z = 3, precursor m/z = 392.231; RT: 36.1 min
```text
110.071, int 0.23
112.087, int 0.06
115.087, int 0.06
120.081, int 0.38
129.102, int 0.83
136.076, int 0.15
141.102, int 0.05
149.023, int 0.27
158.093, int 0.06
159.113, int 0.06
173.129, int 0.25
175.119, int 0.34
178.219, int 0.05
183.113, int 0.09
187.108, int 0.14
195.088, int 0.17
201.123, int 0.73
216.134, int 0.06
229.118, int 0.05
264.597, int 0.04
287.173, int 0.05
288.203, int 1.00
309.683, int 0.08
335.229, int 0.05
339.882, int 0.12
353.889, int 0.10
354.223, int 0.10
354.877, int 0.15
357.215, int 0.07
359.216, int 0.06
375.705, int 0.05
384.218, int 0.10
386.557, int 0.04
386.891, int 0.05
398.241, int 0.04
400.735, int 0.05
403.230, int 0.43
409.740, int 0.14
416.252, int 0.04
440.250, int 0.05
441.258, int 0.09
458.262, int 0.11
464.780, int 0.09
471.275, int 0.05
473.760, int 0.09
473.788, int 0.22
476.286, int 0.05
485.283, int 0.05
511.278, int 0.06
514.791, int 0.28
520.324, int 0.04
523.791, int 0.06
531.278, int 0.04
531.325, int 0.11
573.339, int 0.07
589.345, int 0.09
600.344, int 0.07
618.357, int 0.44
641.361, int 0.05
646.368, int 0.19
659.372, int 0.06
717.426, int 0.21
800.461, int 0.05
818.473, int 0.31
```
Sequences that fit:
1. DLKTVSKDLR (0.99)
Modifications: none; Chemical formula: C50H91N15O17; Matched intensity: 55%; Cleavages seen: 9 of 9; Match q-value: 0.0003; Protein match: DENN domain-containing protein 4C (DENND4C, Q5VZ89); Taxon: Homo sapiens; Measured neutral mass: 1173.671 Da
Ions assigned: 112.087 -> R-NH3 immonium, 158.093 -> y1-NH3, 159.113 -> VS-CO internal, 175.119 -> y1, 187.108 -> VS internal, 201.123 -> a2, 216.134 -> SK internal, 229.118 -> b2, 288.203 -> y2, 309.683 -> y5^2, 353.889 -> y9^3, 354.223 -> y9^3 isotope, 357.215 -> b3, 359.216 -> y6^2, 386.557 -> prec-NH3^3, 386.891 -> prec-NH3^3 isotope, 400.735 -> y7-H2O^2, 403.230 -> y3, 409.740 -> y7^2, 416.252 -> KTVS internal, 440.250 -> b4-H2O, 458.262 -> b4, 464.780 -> y8-H2O^2, 473.788 -> y8^2, 531.325 -> y4, 600.344 -> y5-H2O, 618.357 -> y5, 717.426 -> y6, 800.461 -> y7-H2O, 818.473 -> y7

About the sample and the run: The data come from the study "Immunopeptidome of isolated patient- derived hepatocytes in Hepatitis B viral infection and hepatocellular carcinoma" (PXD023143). The sample analysed here came from Homo sapiens. The sample: extract: HLA-I bound peptides (immunoprecipitation). Protease digestion: not performed. Instrument and fragmentation method: Orbitrap Fusion Lumos, HCD.